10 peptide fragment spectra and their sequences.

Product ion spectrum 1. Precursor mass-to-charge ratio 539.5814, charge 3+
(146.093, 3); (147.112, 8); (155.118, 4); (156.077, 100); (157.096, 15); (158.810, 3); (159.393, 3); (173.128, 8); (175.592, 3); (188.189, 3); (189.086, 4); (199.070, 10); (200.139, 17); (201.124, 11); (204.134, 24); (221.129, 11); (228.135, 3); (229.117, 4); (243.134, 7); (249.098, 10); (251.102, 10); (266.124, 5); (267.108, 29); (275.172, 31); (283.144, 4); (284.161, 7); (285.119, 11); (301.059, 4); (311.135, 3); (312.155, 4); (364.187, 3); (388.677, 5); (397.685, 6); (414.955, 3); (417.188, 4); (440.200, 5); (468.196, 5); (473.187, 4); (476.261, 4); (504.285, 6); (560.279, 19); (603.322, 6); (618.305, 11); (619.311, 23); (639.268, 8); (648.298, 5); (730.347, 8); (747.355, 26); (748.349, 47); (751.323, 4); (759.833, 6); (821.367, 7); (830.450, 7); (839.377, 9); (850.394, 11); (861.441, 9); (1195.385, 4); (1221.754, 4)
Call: VGC[Carbamidomethyl]LHGNTMSYIQH
Posterior probability: 90%
Marked peaks:
(146.093, 3) = none; (147.112, 8) = none; (155.118, 4) = none; (156.077, 100) = y_1+; (157.096, 15) = b_2+; (158.810, 3) = none; (159.393, 3) = none; (173.128, 8) = none; (175.592, 3) = none; (188.189, 3) = none; (189.086, 4) = none; (199.070, 10) = none; (200.139, 17) = none; (201.124, 11) = none; (204.134, 24) = none; (221.129, 11) = none; (228.135, 3) = none; (229.117, 4) = none; (243.134, 7) = none; (249.098, 10) = none; (251.102, 10) = none; (266.124, 5) = y_2-H2O+; (267.108, 29) = y_2-NH3+; (275.172, 31) = none; (283.144, 4) = none; (284.161, 7) = none; (285.119, 11) = none; (301.059, 4) = none; (311.135, 3) = none; (312.155, 4) = none; (364.187, 3) = int(SYI); (388.677, 5) = none; (397.685, 6) = none; (414.955, 3) = none; (417.188, 4) = none; (440.200, 5) = y_7++; (468.196, 5) = int(GC[Carbamidomethyl]LH); (473.187, 4) = none; (476.261, 4) = none; (504.285, 6) = none; (560.279, 19) = y_4+; (603.322, 6) = none; (618.305, 11) = none; (619.311, 23) = none; (639.268, 8) = none; (648.298, 5) = none; (730.347, 8) = none; (747.355, 26) = none; (748.349, 47) = none; (751.323, 4) = none; (759.833, 6) = none; (821.367, 7) = b_8-H2O+; (830.450, 7) = none; (839.377, 9) = b_8+; (850.394, 11) = none; (861.441, 9) = none; (1195.385, 4) = none; (1221.754, 4) = none

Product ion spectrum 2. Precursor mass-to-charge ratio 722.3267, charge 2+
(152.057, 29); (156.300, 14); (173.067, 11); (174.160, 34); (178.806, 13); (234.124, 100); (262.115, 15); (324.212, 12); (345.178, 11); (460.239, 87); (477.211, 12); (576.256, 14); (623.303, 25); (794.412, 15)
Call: NFEEMAVYPTDK
Posterior probability: 90%
Marked peaks:
(152.057, 29) = none; (156.300, 14) = none; (173.067, 11) = none; (174.160, 34) = none; (178.806, 13) = none; (234.124, 100) = a_2+; (262.115, 15) = b_2+; (324.212, 12) = none; (345.178, 11) = y_3-H2O+; (460.239, 87) = y_4+; (477.211, 12) = none; (576.256, 14) = none; (623.303, 25) = y_5+; (794.412, 15) = none

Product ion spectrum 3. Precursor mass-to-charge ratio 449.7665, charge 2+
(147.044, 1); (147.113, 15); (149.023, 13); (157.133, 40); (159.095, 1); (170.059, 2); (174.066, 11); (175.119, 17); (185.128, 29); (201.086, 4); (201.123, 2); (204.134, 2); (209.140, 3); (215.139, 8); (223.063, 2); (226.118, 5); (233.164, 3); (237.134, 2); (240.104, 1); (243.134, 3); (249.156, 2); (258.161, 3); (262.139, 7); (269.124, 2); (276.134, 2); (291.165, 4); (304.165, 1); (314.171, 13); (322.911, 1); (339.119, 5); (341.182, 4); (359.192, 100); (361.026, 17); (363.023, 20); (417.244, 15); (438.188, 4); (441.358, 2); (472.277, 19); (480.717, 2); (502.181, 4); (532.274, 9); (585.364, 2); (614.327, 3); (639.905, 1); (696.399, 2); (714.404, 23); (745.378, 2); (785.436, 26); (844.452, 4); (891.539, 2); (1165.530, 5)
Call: LAEILPDK
Posterior probability: 99%
Marked peaks:
(147.044, 1) = none; (147.113, 15) = y_1+; (149.023, 13) = none; (157.133, 40) = a_2+; (159.095, 1) = none; (170.059, 2) = none; (174.066, 11) = none; (175.119, 17) = none; (185.128, 29) = b_2+; (201.086, 4) = int(AE); (201.123, 2) = none; (204.134, 2) = none; (209.140, 3) = none; (215.139, 8) = int(EI-CO); (223.063, 2) = none; (226.118, 5) = none; (233.164, 3) = none; (237.134, 2) = none; (240.104, 1) = none; (243.134, 3) = int(EI); (249.156, 2) = none; (258.161, 3) = none; (262.139, 7) = y_2+; (269.124, 2) = none; (276.134, 2) = none; (291.165, 4) = none; (304.165, 1) = none; (314.171, 13) = b_3+; (322.911, 1) = none; (339.119, 5) = none; (341.182, 4) = y_3-H2O+; (359.192, 100) = y_3+; (361.026, 17) = none; (363.023, 20) = none; (417.244, 15) = none; (438.188, 4) = none; (441.358, 2) = none; (472.277, 19) = y_4+; (480.717, 2) = none; (502.181, 4) = none; (532.274, 9) = none; (585.364, 2) = y_5+; (614.327, 3) = none; (639.905, 1) = none; (696.399, 2) = y_6-H2O+; (714.404, 23) = y_6+; (745.378, 2) = none; (785.436, 26) = y_7+; (844.452, 4) = none; (891.539, 2) = none; (1165.530, 5) = none

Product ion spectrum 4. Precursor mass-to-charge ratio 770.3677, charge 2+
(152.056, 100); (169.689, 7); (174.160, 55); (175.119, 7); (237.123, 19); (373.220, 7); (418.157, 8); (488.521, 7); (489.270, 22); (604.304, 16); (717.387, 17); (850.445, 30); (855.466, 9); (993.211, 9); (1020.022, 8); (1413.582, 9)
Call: YTDSQDLLDSNLR
Posterior probability: 90%
Marked peaks:
(152.056, 100) = none; (169.689, 7) = none; (174.160, 55) = none; (175.119, 7) = y_1+; (237.123, 19) = a_2+; (373.220, 7) = none; (418.157, 8) = none; (488.521, 7) = none; (489.270, 22) = y_4+; (604.304, 16) = y_5+; (717.387, 17) = y_6+; (850.445, 30) = none; (855.466, 9) = none; (993.211, 9) = none; (1020.022, 8) = none; (1413.582, 9) = none

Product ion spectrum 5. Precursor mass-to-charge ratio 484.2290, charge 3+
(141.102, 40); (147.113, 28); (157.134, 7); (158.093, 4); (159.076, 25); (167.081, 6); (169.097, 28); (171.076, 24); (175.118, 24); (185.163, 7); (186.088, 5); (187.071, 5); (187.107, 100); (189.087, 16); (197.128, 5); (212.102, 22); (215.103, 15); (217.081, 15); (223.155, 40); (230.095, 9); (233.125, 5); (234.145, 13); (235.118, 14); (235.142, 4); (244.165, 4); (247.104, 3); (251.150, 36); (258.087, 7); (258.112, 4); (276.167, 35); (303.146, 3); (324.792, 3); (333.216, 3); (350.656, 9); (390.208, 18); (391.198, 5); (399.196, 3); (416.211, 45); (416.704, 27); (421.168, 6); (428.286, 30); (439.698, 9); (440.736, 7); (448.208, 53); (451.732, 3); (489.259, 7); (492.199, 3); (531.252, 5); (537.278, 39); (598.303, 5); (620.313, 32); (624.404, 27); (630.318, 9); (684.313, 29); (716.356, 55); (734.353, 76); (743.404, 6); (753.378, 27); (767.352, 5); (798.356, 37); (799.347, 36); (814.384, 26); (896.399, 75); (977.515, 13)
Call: TDPC[Carbamidomethyl]PHLVDSPGR
Posterior probability: 90%
Marked peaks:
(141.102, 40) = none; (147.113, 28) = none; (157.134, 7) = none; (158.093, 4) = y_1-NH3+; (159.076, 25) = none; (167.081, 6) = none; (169.097, 28) = none; (171.076, 24) = none; (175.118, 24) = y_1+; (185.163, 7) = none; (186.088, 5) = none; (187.071, 5) = none; (187.107, 100) = none; (189.087, 16) = a_2+; (197.128, 5) = none; (212.102, 22) = none; (215.103, 15) = none; (217.081, 15) = b_2+; (223.155, 40) = none; (230.095, 9) = none; (233.125, 5) = none; (234.145, 13) = none; (235.118, 14) = none; (235.142, 4) = none; (244.165, 4) = none; (247.104, 3) = none; (251.150, 36) = none; (258.087, 7) = none; (258.112, 4) = none; (276.167, 35) = none; (303.146, 3) = none; (324.792, 3) = none; (333.216, 3) = none; (350.656, 9) = none; (390.208, 18) = none; (391.198, 5) = none; (399.196, 3) = y_4-NH3+; (416.211, 45) = none; (416.704, 27) = none; (421.168, 6) = none; (428.286, 30) = none; (439.698, 9) = none; (440.736, 7) = y_8++; (448.208, 53) = none; (451.732, 3) = none; (489.259, 7) = y_9++; (492.199, 3) = none; (531.252, 5) = y_5+; (537.278, 39) = none; (598.303, 5) = none; (620.313, 32) = none; (624.404, 27) = none; (630.318, 9) = y_6+; (684.313, 29) = none; (716.356, 55) = none; (734.353, 76) = none; (743.404, 6) = y_7+; (753.378, 27) = none; (767.352, 5) = none; (798.356, 37) = none; (799.347, 36) = none; (814.384, 26) = none; (896.399, 75) = none; (977.515, 13) = y_9+

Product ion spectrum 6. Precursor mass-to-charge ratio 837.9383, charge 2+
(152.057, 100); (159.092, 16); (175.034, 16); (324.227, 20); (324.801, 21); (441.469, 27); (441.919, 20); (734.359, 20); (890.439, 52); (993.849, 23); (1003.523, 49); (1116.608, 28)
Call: LSSGDVILGVGATDGWK
Posterior probability: 90%
Marked peaks:
(152.057, 100) = none; (159.092, 16) = imm. W; (175.034, 16) = none; (324.227, 20) = none; (324.801, 21) = none; (441.469, 27) = none; (441.919, 20) = none; (734.359, 20) = y_7+; (890.439, 52) = y_9+; (993.849, 23) = none; (1003.523, 49) = y_10+; (1116.608, 28) = y_11+

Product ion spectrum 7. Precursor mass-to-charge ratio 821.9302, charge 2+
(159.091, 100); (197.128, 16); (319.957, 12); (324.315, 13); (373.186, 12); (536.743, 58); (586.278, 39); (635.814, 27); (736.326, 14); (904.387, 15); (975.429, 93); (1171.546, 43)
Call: KTEDTDDVAPVVAVAL
Posterior probability: 90%
Marked peaks:
(159.091, 100) = none; (197.128, 16) = int(PV); (319.957, 12) = none; (324.315, 13) = none; (373.186, 12) = none; (536.743, 58) = b_10++; (586.278, 39) = b_11++; (635.814, 27) = b_12++; (736.326, 14) = none; (904.387, 15) = b_8+; (975.429, 93) = b_9+; (1171.546, 43) = b_11+

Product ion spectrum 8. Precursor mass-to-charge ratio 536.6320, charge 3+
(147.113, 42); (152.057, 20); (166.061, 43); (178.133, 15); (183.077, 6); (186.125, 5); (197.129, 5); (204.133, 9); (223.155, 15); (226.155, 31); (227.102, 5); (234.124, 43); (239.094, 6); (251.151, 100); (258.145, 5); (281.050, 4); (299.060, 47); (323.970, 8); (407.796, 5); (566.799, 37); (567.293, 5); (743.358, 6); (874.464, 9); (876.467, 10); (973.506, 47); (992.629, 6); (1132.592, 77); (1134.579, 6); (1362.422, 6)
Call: LHPKPEATMTELLK
Posterior probability: 90%
Marked peaks:
(147.113, 42) = y_1+; (152.057, 20) = none; (166.061, 43) = none; (178.133, 15) = none; (183.077, 6) = none; (186.125, 5) = none; (197.129, 5) = none; (204.133, 9) = none; (223.155, 15) = a_2+; (226.155, 31) = int(PK); (227.102, 5) = int(PE); (234.124, 43) = none; (239.094, 6) = none; (251.151, 100) = b_2+; (258.145, 5) = none; (281.050, 4) = none; (299.060, 47) = none; (323.970, 8) = none; (407.796, 5) = none; (566.799, 37) = y_10++; (567.293, 5) = none; (743.358, 6) = none; (874.464, 9) = none; (876.467, 10) = none; (973.506, 47) = none; (992.629, 6) = none; (1132.592, 77) = y_10+; (1134.579, 6) = none; (1362.422, 6) = none

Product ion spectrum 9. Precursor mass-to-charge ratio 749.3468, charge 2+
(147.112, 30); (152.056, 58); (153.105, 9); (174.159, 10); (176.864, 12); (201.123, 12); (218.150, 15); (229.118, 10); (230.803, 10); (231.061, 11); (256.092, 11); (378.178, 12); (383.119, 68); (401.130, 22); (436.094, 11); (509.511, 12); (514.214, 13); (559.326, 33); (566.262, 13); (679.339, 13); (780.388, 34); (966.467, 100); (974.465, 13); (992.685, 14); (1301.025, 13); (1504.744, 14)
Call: DDTSIWTLSTC[Carbamidomethyl]AK
Posterior probability: 99%
Marked peaks:
(147.112, 30) = y_1+; (152.056, 58) = none; (153.105, 9) = none; (174.159, 10) = none; (176.864, 12) = none; (201.123, 12) = y_2-NH3+; (218.150, 15) = y_2+; (229.118, 10) = none; (230.803, 10) = none; (231.061, 11) = b_2+; (256.092, 11) = none; (378.178, 12) = y_3+; (383.119, 68) = none; (401.130, 22) = b_4-H2O+; (436.094, 11) = none; (509.511, 12) = none; (514.214, 13) = b_5-H2O+; (559.326, 33) = none; (566.262, 13) = y_5+; (679.339, 13) = y_6+; (780.388, 34) = y_7+; (966.467, 100) = y_8+; (974.465, 13) = none; (992.685, 14) = none; (1301.025, 13) = none; (1504.744, 14) = none

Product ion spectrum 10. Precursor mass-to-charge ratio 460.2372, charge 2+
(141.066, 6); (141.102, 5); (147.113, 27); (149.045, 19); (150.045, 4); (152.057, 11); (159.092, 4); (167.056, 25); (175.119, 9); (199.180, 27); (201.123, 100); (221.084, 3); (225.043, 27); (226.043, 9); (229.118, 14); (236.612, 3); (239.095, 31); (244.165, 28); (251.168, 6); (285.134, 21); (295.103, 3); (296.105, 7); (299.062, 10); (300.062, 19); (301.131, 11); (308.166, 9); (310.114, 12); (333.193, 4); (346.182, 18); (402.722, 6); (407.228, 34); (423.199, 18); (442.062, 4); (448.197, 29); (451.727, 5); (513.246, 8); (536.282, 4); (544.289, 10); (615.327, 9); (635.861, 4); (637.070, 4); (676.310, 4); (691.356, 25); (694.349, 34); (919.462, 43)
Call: DLFHYPK
Posterior probability: 99%
Marked peaks:
(141.066, 6) = none; (141.102, 5) = none; (147.113, 27) = y_1+; (149.045, 19) = none; (150.045, 4) = none; (152.057, 11) = none; (159.092, 4) = none; (167.056, 25) = none; (175.119, 9) = none; (199.180, 27) = none; (201.123, 100) = a_2+; (221.084, 3) = none; (225.043, 27) = none; (226.043, 9) = none; (229.118, 14) = b_2+; (236.612, 3) = none; (239.095, 31) = none; (244.165, 28) = y_2+; (251.168, 6) = none; (285.134, 21) = none; (295.103, 3) = none; (296.105, 7) = none; (299.062, 10) = none; (300.062, 19) = none; (301.131, 11) = none; (308.166, 9) = none; (310.114, 12) = none; (333.193, 4) = none; (346.182, 18) = y_5++; (402.722, 6) = y_6++; (407.228, 34) = y_3+; (423.199, 18) = none; (442.062, 4) = none; (448.197, 29) = int(FHY); (451.727, 5) = parent-NH3++; (513.246, 8) = b_4+; (536.282, 4) = none; (544.289, 10) = y_4+; (615.327, 9) = none; (635.861, 4) = none; (637.070, 4) = none; (676.310, 4) = b_5+; (691.356, 25) = y_5+; (694.349, 34) = none; (919.462, 43) = parent+

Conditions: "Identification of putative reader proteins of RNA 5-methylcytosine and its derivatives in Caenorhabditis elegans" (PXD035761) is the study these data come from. The material is from Caenorhabditis elegans. The protein sample was treated with trypsin for digestion. These spectra were measured on Q Exactive. The software merged each recognised isotope cluster into one peak at charge 1.